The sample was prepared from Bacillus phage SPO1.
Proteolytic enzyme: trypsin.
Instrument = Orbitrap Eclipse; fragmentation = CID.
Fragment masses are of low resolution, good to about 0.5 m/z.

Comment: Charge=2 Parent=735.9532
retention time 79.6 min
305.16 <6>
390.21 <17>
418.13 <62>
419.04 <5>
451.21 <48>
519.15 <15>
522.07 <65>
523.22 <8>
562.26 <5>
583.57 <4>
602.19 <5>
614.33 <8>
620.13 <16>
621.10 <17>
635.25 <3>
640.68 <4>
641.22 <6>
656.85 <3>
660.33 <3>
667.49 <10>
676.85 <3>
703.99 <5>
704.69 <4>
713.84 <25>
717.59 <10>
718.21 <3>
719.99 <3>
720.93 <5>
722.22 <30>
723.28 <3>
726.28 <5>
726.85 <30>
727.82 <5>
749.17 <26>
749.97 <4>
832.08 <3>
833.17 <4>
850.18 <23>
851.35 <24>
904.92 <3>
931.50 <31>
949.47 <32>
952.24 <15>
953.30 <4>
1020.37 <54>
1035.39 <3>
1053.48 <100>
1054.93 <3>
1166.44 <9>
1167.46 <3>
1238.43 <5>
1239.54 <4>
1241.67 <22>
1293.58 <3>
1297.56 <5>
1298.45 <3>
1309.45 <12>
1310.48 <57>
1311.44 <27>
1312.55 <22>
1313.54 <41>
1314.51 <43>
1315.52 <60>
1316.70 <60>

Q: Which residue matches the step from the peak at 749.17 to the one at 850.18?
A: gap=101.01; residue=threonine (T); residue mass=101.05

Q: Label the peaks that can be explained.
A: [(390.21, "a1"), (418.13, "b1"), (419.04, "b1 isotope"), (451.21, "y1"), (519.15, "b2"), (522.07, "y2"), (523.22, "y2 isotope"), (602.19, "b3-18"), (620.13, "b3"), (621.10, "y3"), (722.22, "y4"), (723.28, "y4 isotope"), (726.85, "precursor-18(2+)"), (749.17, "b4"), (850.18, "b5"), (851.35, "y5"), (949.47, "b6"), (952.24, "y6"), (953.30, "y6 isotope"), (1020.37, "b7"), (1035.39, "y7-18"), (1053.48, "y7")]

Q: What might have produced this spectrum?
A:
1. (tmtpro)-ITTETVAK(tmtpro) | firm